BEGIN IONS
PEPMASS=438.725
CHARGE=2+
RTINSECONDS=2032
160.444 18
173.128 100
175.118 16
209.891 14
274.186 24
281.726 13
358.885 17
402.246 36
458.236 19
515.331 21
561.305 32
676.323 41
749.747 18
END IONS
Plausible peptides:
#1 SLDTGEVR (0.99)
Formula: C35H61N11O15
Theoretical neutral mass: 875.4349 Da
Explained intensity: 58%
Residues whose order the peaks leave open: S1-L2, T4-E6
Ions assigned: 173.128 [a2], 175.118 [y1], 274.186 [y2], 561.305 [y5], 676.323 [y6]

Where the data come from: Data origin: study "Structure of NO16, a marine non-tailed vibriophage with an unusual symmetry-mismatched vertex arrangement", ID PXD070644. Organisms in this study: Vibrio anguillarum and Elsinorevirus NO16. The sample: strain: NO16; material: purified virions; extract: S-Trap trypsin digestion; genome: MH730557. The sample was digested using trypsin. Setup: Orbitrap Exploris 240, HCD.